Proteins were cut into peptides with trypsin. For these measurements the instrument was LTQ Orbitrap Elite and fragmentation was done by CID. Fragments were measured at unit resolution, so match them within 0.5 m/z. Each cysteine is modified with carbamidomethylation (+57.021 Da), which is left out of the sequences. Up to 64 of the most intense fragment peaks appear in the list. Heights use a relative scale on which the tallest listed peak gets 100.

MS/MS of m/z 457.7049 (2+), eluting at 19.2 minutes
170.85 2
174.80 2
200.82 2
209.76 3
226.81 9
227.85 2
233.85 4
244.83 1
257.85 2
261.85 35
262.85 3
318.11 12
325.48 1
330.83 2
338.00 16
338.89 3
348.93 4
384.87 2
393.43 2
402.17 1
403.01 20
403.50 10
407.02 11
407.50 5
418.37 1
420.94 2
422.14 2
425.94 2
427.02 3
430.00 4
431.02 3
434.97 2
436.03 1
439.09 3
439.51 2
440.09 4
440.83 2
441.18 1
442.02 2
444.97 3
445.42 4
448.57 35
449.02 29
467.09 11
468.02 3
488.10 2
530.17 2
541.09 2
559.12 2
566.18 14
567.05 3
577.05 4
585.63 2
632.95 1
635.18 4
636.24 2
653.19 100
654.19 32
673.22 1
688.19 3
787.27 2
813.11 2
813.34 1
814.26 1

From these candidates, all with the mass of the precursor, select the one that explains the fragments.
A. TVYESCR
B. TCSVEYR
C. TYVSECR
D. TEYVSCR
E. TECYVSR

Pick B, TCSVEYR. The matched b and y ions number 5 for A, 11 for B, 4 for C, 4 for D and 6 for E.

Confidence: 99%
Identified fragments: 653.19 is y5, 261.85 is b2, 448.57 is precursor-18^2+, 654.19 is y5 isotope, 338.00 is y2, 566.18 is y4, 318.11 is y5-18^2+, 467.09 is y3, 407.02 is y6^2+, 233.85 is a2, 577.05 is b5, 430.00 is b4-18, 635.18 is y5-18, 348.93 is b3, 567.05 is y4 isotope, 468.02 is y3 isotope, 559.12 is b5-18